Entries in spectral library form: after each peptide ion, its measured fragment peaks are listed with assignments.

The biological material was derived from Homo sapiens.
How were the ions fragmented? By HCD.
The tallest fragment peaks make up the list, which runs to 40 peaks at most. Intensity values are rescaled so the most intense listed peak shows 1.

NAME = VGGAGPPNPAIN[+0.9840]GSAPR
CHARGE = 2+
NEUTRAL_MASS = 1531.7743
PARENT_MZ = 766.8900
126.0552  0.072; 127.0866  0.071 int. GP-CO; 155.0815  0.073 int. GP; 175.1188  0.069 y1; 195.1126  0.058 int. PP; 272.1713  0.137 y2; 276.1659  0.061; 309.1559  0.071 int. PPN; 314.1815  0.057; 340.1319  0.297
366.1757  0.067 int. GPPN; 400.2297  0.240; 437.1853  0.071; 485.7112  0.060; 487.2624  0.388 y5; 501.7114  0.118; 509.9872  0.062; 510.7425  0.066; 538.2587  0.067; 550.2333  0.279
582.7677  0.127; 587.3027  0.154 y12-H2O++; 596.3090  1.000 y12++; 598.7614  0.263; 602.2900  0.359 y6; 624.8221  0.149 y13++; 647.2857  0.476; 715.3771  0.141 y7; 865.4525  0.199 y9-H2O; 883.4615  0.655 y9
997.4938  0.067; 1002.4144  0.303; 1076.5502  0.175 y11-H2O; 1094.5540  0.500 y11; 1099.4668  0.418; 1125.5793  0.152; 1191.6115  0.210 y12; 1196.5186  0.169; 1248.6425  0.071 y13; 1249.6475  0.115
Probability: 0.99